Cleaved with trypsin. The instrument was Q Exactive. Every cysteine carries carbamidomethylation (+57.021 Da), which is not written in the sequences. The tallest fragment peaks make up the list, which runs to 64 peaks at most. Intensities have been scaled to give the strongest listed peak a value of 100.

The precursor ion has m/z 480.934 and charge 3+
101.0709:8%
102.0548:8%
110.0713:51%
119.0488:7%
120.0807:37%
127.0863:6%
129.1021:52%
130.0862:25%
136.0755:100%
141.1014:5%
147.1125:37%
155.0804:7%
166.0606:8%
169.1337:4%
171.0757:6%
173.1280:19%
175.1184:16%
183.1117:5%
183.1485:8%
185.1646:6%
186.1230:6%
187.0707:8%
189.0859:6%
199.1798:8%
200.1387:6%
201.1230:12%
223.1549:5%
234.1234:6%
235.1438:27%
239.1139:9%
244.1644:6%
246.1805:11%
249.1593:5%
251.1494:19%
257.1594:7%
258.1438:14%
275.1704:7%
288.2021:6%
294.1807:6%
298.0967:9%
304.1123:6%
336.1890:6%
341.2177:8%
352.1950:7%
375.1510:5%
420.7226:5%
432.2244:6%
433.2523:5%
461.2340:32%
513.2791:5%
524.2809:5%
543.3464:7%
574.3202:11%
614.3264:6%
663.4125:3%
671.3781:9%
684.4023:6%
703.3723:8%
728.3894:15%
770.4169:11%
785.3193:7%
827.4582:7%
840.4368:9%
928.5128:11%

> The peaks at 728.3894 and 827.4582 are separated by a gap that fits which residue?
Gap of 99.0688 observed, consistent with residue mass 99.0684 for valine (V).

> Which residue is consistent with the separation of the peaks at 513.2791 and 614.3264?
Spacing 101.0473 -> threonine (T), residue mass 101.0477.

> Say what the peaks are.
y1 147.11, y2 275.17, y4 461.23, y5 574.32, y6 671.38, y6++ 336.19, y7 728.39, y8 827.46, y9 928.51, b4 513.28, b5 614.33, b7 770.42, y1-H2O 129.10, y1-NH3 130.09, y2-H2O 257.16, y2-NH3 258.14, y10-H2O++ 524.28, a2 235.14, internal GP-CO 127.09, internal GP 155.08, internal TV-CO 173.13, internal TV-H2O 183.11, internal GE 187.07, internal TV 201.12, internal IH-CO 223.15, internal HT 239.11, internal IH 251.15, internal IHT 352.20, imm(Q) 101.07, imm(E) 102.05, imm(H) 110.07, imm(Y) 136.08

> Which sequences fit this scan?
YVIHTVGPIGEQK 0.99

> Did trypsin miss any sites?
Missed cleavages: none.